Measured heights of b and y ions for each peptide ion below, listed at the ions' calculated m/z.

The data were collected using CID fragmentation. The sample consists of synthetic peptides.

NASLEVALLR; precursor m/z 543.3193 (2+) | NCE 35
MZ=900.551|INT=100 = y8
MZ=700.435|INT=74 = y6
MZ=813.519|INT=56 = y7
MZ=571.393|INT=41 = y5
MZ=472.324|INT=39 = y4
MZ=401.287|INT=39 = y3
MZ=186.087|INT=26 = b2
MZ=288.203|INT=24 = y2
MZ=685.352|INT=20 = b7
MZ=515.246|INT=19 = b5
MZ=614.314|INT=17 = b6
MZ=798.436|INT=17 = b8
MZ=911.520|INT=13 = b9
MZ=386.203|INT=8 = b4
MZ=273.119|INT=7 = b3
MZ=175.119|INT=6 = y1
MZ=486.298|INT=6 = y9^2
MZ=450.779|INT=5 = y8^2
MZ=407.263|INT=1 = y7^2
MZ=971.588|INT=1 = y9
MZ=286.200|INT=1 = y5^2

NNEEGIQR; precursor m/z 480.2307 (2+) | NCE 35
MZ=473.283|INT=100 = y4
MZ=602.326|INT=98 = y5
MZ=731.368|INT=90 = y6
MZ=303.178|INT=52 = y2
MZ=229.093|INT=46 = b2
MZ=358.136|INT=41 = b3
MZ=423.209|INT=38 = y7^2
MZ=175.119|INT=25 = y1
MZ=416.262|INT=21 = y3
MZ=785.342|INT=13 = b7
MZ=657.284|INT=13 = b6
MZ=487.178|INT=13 = b4
MZ=366.188|INT=6 = y6^2
MZ=544.200|INT=5 = b5
MZ=845.411|INT=3 = y7
MZ=237.145|INT=1 = y4^2

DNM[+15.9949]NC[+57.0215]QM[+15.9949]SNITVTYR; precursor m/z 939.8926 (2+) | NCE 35
MZ=439.230|INT=100 = y3
MZ=639.346|INT=74 = y5
MZ=1440.555|INT=44 = b12
MZ=1240.439|INT=32 = b10
MZ=538.298|INT=22 = y4
MZ=953.505|INT=22 = y8
MZ=752.430|INT=17 = y6
MZ=825.358|INT=16 = y13^2
MZ=882.379|INT=13 = y14^2
MZ=1388.630|INT=13 = y11
MZ=1100.541|INT=13 = y9
MZ=1228.599|INT=13 = y10
MZ=866.473|INT=11 = y7
MZ=338.182|INT=10 = y2
MZ=1341.487|INT=9 = b11
MZ=1502.673|INT=8 = y12
MZ=1541.603|INT=5 = b13
MZ=1127.355|INT=5 = b9
MZ=1704.666|INT=5 = b14
MZ=651.186|INT=4 = b5
MZ=926.280|INT=4 = b7
MZ=779.245|INT=3 = b6
MZ=1013.312|INT=3 = b8
MZ=377.113|INT=2 = b3
MZ=694.818|INT=2 = y11^2
MZ=491.155|INT=2 = b4
MZ=1649.708|INT=1 = y13
MZ=477.256|INT=1 = y8^2

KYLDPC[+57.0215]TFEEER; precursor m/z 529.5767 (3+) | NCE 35
MZ=562.247|INT=100 = y4
MZ=709.315|INT=72 = y5
MZ=577.763|INT=67 = b9^2
MZ=520.277|INT=64 = b4
MZ=513.242|INT=60 = b8^2
MZ=433.204|INT=51 = y3
MZ=439.707|INT=49 = b7^2
MZ=355.161|INT=43 = y5^2
MZ=810.363|INT=39 = y6
MZ=405.685|INT=32 = y6^2
MZ=878.408|INT=22 = b7
MZ=777.360|INT=20 = b6
MZ=642.284|INT=19 = b10^2
MZ=591.740|INT=18 = y9^2
MZ=389.184|INT=16 = b6^2
MZ=706.806|INT=16 = b11^2
MZ=304.162|INT=14 = y2
MZ=175.119|INT=8 = y1
MZ=729.814|INT=4 = y11^2
MZ=617.329|INT=4 = b5
MZ=1025.476|INT=3 = b8
MZ=281.627|INT=3 = y4^2
MZ=485.700|INT=3 = y7^2
MZ=309.168|INT=2 = b5^2
MZ=648.282|INT=2 = y10^2
MZ=217.106|INT=1 = y3^2
MZ=970.393|INT=1 = y7
MZ=203.128|INT=1 = b3^2
MZ=260.642|INT=1 = b4^2
MZ=292.166|INT=1 = b2
MZ=534.227|INT=1 = y8^2
MZ=1067.446|INT=1 = y8
MZ=1182.473|INT=1 = y9
MZ=152.584|INT=1 = y2^2

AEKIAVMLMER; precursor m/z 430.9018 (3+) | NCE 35
MZ=548.286|INT=100 = y4
MZ=340.167|INT=69 = y5^2
MZ=612.372|INT=69 = b6
MZ=435.202|INT=65 = y3
MZ=372.210|INT=61 = b7^2
MZ=743.412|INT=53 = b7
MZ=274.647|INT=46 = y4^2
MZ=545.809|INT=35 = y9^2
MZ=304.162|INT=28 = y2
MZ=679.327|INT=25 = y5
MZ=306.689|INT=20 = b6^2
MZ=175.119|INT=13 = y1
MZ=513.303|INT=11 = b5
MZ=201.087|INT=9 = b2
MZ=218.105|INT=9 = y3^2
MZ=856.496|INT=8 = b8
MZ=494.272|INT=6 = b9^2
MZ=389.701|INT=6 = y6^2
MZ=329.182|INT=5 = b3
MZ=610.331|INT=5 = y10^2
MZ=425.220|INT=3 = y7^2
MZ=442.266|INT=3 = b4
MZ=257.155|INT=1 = b5^2
MZ=778.395|INT=1 = y6
MZ=962.516|INT=1 = y8
MZ=428.752|INT=1 = b8^2
MZ=849.432|INT=1 = y7
MZ=987.537|INT=1 = b9

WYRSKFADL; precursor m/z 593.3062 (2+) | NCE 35
MZ=527.759|INT=100 = b8^2
MZ=470.245|INT=23 = b7^2
MZ=721.378|INT=22 = b5
MZ=868.446|INT=18 = b6
MZ=939.484|INT=11 = b7
MZ=836.462|INT=9 = y7
MZ=506.251|INT=9 = b3
MZ=247.129|INT=8 = y2
MZ=434.727|INT=8 = b6^2
MZ=500.267|INT=4 = y8^2
MZ=680.361|INT=4 = y6
MZ=465.234|INT=4 = y4
MZ=999.526|INT=4 = y8
MZ=318.166|INT=3 = y3
MZ=418.735|INT=3 = y7^2
MZ=1054.510|INT=2 = b8
MZ=350.150|INT=1 = b2
MZ=361.193|INT=1 = b5^2
MZ=297.145|INT=1 = b4^2
MZ=297.168|INT=1 = y5^2
MZ=340.684|INT=1 = y6^2
MZ=593.283|INT=1 = b4
MZ=593.329|INT=1 = y5

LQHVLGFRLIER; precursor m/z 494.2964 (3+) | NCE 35
MZ=620.370|INT=100 = y10^2
MZ=551.840|INT=16 = y9^2
MZ=502.306|INT=8 = y8^2
MZ=242.150|INT=7 = b2
MZ=445.764|INT=6 = y7^2
MZ=379.209|INT=4 = b3
MZ=684.399|INT=4 = y11^2
MZ=476.280|INT=2 = b8^2
MZ=478.277|INT=2 = b4
MZ=591.361|INT=1 = b5
MZ=653.885|INT=1 = b11^2
MZ=175.119|INT=1 = y1
MZ=530.330|INT=1 = y4
MZ=417.246|INT=1 = y3
MZ=417.253|INT=1 = y6^2
MZ=209.126|INT=1 = y3^2
MZ=343.719|INT=1 = y5^2
MZ=589.364|INT=1 = b10^2
MZ=648.383|INT=1 = b6
MZ=304.162|INT=1 = y2
MZ=532.822|INT=1 = b9^2
MZ=890.521|INT=1 = y7
MZ=795.451|INT=1 = b7
MZ=398.229|INT=1 = b7^2
MZ=686.431|INT=1 = y5
MZ=190.108|INT=1 = b3^2
MZ=1003.605|INT=1 = y8

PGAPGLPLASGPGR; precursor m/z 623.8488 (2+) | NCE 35
MZ=754.421|INT=100 = y8
MZ=511.293|INT=72 = y11^2
MZ=1021.579|INT=44 = y11
MZ=493.277|INT=43 = b6
MZ=546.812|INT=16 = y12^2
MZ=226.119|INT=11 = b3
MZ=473.247|INT=8 = y5
MZ=924.526|INT=7 = y10
MZ=544.284|INT=6 = y6
MZ=386.215|INT=5 = y4
MZ=867.505|INT=4 = y9
MZ=774.451|INT=3 = b9
MZ=380.193|INT=3 = b5
MZ=703.414|INT=3 = b8
MZ=377.714|INT=3 = y8^2
MZ=861.483|INT=2 = b10
MZ=434.256|INT=2 = y9^2
MZ=1149.637|INT=2 = y13
MZ=657.368|INT=2 = y7
MZ=323.171|INT=2 = b4
MZ=329.188|INT=2 = y7^2
MZ=329.193|INT=2 = y3
MZ=1092.616|INT=1 = y12
MZ=590.330|INT=1 = b7
MZ=575.322|INT=1 = y13^2
MZ=918.504|INT=1 = b11
MZ=1072.579|INT=1 = b13
MZ=462.767|INT=1 = y10^2
MZ=232.140|INT=1 = y2
MZ=1015.557|INT=1 = b12

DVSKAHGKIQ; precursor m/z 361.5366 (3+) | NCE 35
MZ=434.754|INT=100 = y8^2
MZ=215.103|INT=5 = b2
MZ=445.277|INT=3 = y4
MZ=327.190|INT=2 = y6^2
MZ=391.238|INT=2 = y7^2
MZ=468.767|INT=2 = b9^2
MZ=484.288|INT=2 = y9^2
MZ=319.666|INT=2 = b6^2
MZ=653.373|INT=2 = y6
MZ=147.076|INT=1 = y1
MZ=582.336|INT=1 = y5
MZ=412.225|INT=1 = b8^2
MZ=291.672|INT=1 = y5^2
MZ=302.135|INT=1 = b3
MZ=348.177|INT=1 = b7^2
MZ=260.160|INT=1 = y2
MZ=251.137|INT=1 = b5^2
MZ=388.255|INT=1 = y3
MZ=501.267|INT=1 = b5
MZ=223.142|INT=1 = y4^2
MZ=638.326|INT=1 = b6
MZ=695.347|INT=1 = b7
MZ=781.468|INT=1 = y7
MZ=823.442|INT=1 = b8

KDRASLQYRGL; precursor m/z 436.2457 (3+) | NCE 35
MZ=589.817|INT=100 = y10^2
MZ=508.288|INT=87 = y4
MZ=636.346|INT=49 = y5
MZ=336.195|INT=21 = b6^2
MZ=532.304|INT=21 = y9^2
MZ=318.677|INT=13 = y5^2
MZ=400.225|INT=12 = b7^2
MZ=400.230|INT=12 = b3
MZ=418.735|INT=12 = y7^2
MZ=345.224|INT=11 = y3
MZ=671.383|INT=9 = b6
MZ=588.318|INT=7 = b10^2
MZ=375.219|INT=6 = y6^2
MZ=254.648|INT=3 = y4^2
MZ=749.430|INT=3 = y6
MZ=454.253|INT=2 = y8^2
MZ=558.299|INT=2 = b5
MZ=559.807|INT=2 = b9^2
MZ=189.123|INT=2 = y2
MZ=244.129|INT=1 = b2
MZ=471.267|INT=1 = b4
MZ=481.756|INT=1 = b8^2
MZ=279.653|INT=1 = b5^2
MZ=173.116|INT=1 = y3^2
MZ=907.500|INT=1 = y8
MZ=132.102|INT=1 = y1
MZ=236.137|INT=1 = b4^2
MZ=836.462|INT=1 = y7
MZ=799.442|INT=1 = b7
MZ=200.619|INT=1 = b3^2
MZ=962.505|INT=1 = b8

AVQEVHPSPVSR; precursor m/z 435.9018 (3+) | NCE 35
MZ=171.113|INT=100 = b2
MZ=390.212|INT=48 = y7^2
MZ=321.682|INT=30 = y6^2
MZ=642.357|INT=29 = y6
MZ=299.171|INT=28 = b3
MZ=424.717|INT=15 = b8^2
MZ=617.831|INT=12 = y11^2
MZ=458.272|INT=11 = y4
MZ=439.746|INT=11 = y8^2
MZ=527.282|INT=10 = b5
MZ=428.214|INT=10 = b4
MZ=664.341|INT=9 = b6
MZ=381.201|INT=6 = b7^2
MZ=545.304|INT=5 = y5
MZ=522.777|INT=4 = b10^2
MZ=566.293|INT=4 = b11^2
MZ=332.674|INT=3 = b6^2
MZ=175.119|INT=3 = y1
MZ=229.640|INT=3 = y4^2
MZ=779.416|INT=2 = y7
MZ=361.219|INT=2 = y3
MZ=262.151|INT=1 = y2
MZ=473.243|INT=1 = b9^2
MZ=878.484|INT=1 = y8
MZ=273.156|INT=1 = y5^2
MZ=848.426|INT=1 = b8
MZ=131.579|INT=1 = y2^2
MZ=181.113|INT=1 = y3^2
MZ=761.394|INT=1 = b7
MZ=1044.547|INT=1 = b10
MZ=945.479|INT=1 = b9